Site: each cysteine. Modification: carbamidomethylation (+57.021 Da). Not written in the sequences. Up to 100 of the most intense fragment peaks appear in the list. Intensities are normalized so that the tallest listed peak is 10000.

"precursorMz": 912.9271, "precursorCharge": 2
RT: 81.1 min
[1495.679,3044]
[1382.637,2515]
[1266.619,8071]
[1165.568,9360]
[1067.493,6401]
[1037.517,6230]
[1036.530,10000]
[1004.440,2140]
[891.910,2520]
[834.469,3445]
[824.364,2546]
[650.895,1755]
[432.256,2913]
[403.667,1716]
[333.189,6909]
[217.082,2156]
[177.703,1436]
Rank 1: TDLNDTESDSTTLVASR (99%)
Calculated monoisotopic mass: 1823.8385 Da
Mass error: +0.6 ppm
Matched intensity: 63%
Source protein: Translocation and assembly module subunit TamA (tamA, P0ADE5)
Residues: 337-353
Precursor neutral mass: 1823.840 Da
Peaks accounted for: 333.19: y3 +ASR, 432.26: y4 +V, 834.47: y8, 1036.53: y10 +SD, 1165.57: y11 +E, 1266.62: y12 +T, 1495.68: y14 +ND, 217.08: b2 +TD

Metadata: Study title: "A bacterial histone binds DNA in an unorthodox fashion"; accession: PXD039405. Protease for the digest: trypsin. Fragment ions were generated by HCD.